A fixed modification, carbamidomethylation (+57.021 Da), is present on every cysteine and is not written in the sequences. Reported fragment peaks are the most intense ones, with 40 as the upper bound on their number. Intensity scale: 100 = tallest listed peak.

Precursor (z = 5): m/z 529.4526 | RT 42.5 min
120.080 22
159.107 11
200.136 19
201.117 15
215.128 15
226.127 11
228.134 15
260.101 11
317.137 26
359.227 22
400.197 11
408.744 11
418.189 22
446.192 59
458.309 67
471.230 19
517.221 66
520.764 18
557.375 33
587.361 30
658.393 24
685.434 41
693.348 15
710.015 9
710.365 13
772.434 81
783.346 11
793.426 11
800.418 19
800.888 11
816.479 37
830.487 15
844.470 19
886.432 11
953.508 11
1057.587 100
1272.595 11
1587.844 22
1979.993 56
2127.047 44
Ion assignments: y(11) (1272.595), y(12)++ (693.348), y(14)++ (800.418), y(17) (1979.993), y(18) (2127.047), b(2) (317.137), b(3) (446.192), b(4) (517.221), y(9)-H2O++ (520.764), a(3) (418.189), immonium F (120.080)
Plausible peptides:
- RCEAFGWHTIIVDGHSVEELCK [probable]
Modified residues: only the fixed ones
Theoretical neutral mass: 2642.2370 Da
Explained intensity: 34%
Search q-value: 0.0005
Neutral mass: 2642.227 Da

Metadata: For digestion, trypsin was used.